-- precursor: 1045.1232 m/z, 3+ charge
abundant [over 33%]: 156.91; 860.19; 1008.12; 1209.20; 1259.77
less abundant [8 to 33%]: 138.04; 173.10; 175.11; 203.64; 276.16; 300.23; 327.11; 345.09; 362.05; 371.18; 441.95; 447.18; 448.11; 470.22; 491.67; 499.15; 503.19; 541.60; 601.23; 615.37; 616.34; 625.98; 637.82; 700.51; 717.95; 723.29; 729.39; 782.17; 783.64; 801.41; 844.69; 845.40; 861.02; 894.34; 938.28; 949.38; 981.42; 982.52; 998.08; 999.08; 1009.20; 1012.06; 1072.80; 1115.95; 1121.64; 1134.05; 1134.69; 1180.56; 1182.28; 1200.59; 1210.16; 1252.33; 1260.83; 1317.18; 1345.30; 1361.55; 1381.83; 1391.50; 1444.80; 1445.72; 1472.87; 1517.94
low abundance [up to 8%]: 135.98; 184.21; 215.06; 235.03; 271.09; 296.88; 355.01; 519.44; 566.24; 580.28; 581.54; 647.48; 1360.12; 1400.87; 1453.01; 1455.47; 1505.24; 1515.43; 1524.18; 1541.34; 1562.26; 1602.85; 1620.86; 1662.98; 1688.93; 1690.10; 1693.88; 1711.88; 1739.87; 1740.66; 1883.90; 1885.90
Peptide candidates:
1. VDNSSLTGESEPQTRSPDC[+47.9847]THDNPLETR (0.85)
2. another sequence or form (0.15)
Chemical formula: C123H197N39O55S | Matched intensity: 33% | Bond coverage: 15 of 27 | Species: Mus musculus | Neutral mass: 3132.348 Da
Fragment matches:
  175.11 y1
  215.06 b2
  276.16 y2
  503.19 b5
  615.37 y5
  723.29 b14++ or y12++
  729.39 y6
  801.41 b15++
  844.69 y14++ or b16++
  981.42 y8
  999.08 y17-H2O++
  1008.12 y17++
  1072.80 y18++
  1115.95 y19++
  1180.56 y20++
  1209.20 y21++
  1259.77 y22++
  1517.94 y27++

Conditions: The specimen is from Mus musculus. Recorded for this sample: strain: Swiss; material: brain synaptic membrane fraction; time: postnatal day 15. Enzyme used for proteolysis: trypsin. Mass spectrometer Orbitrap Fusion, fragmentation HCD. Fragment m/z values are accurate only to about 0.5.